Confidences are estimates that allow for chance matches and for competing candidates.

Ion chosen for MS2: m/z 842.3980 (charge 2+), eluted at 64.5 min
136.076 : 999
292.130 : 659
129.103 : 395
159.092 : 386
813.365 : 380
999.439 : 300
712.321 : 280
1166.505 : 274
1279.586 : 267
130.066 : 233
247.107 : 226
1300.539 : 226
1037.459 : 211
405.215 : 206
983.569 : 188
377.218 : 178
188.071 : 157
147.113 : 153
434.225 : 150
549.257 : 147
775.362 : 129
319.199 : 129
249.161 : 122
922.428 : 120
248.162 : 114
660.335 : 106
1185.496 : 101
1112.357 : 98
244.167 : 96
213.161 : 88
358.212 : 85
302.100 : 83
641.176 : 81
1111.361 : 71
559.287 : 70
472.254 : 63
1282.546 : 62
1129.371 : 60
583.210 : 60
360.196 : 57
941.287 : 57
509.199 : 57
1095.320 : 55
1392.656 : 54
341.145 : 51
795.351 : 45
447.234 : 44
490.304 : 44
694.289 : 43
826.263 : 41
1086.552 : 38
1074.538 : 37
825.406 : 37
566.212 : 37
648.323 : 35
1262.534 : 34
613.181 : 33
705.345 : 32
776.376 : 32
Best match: GAYILEDFDTSNNPK
Match confidence: firm
Monoisotopic mass: 1682.7788 Da | Precursor error: +1.6 ppm | Backbone bonds with an ion: 12 of 14 | Protein match: transketolase (PF3D7_0610800, C6KSV3) | Location: 541-555 | Neutral mass: 1682.781 Da | Order taken from the database: G1-Y3
Labelled peaks: y1-H2O (129.103) | imm. Y (136.076) | y1 (147.113) | y2 (244.167) | b3 (292.130) | y3 (358.212) | a4 (377.218) | b4 (405.215) | y4 (472.254) | y5 (559.287) | y6 (660.335) | y7 (775.362) | y8 (922.428) | y9 (1037.459) | y10 (1166.505) | y11 (1279.586)

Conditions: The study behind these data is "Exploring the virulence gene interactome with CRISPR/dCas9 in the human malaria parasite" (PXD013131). The sample comes from Plasmodium falciparum 3D7. The peptides come from proteins digested with trypsin. Run on Q Exactive HF-X, fragmented with HCD.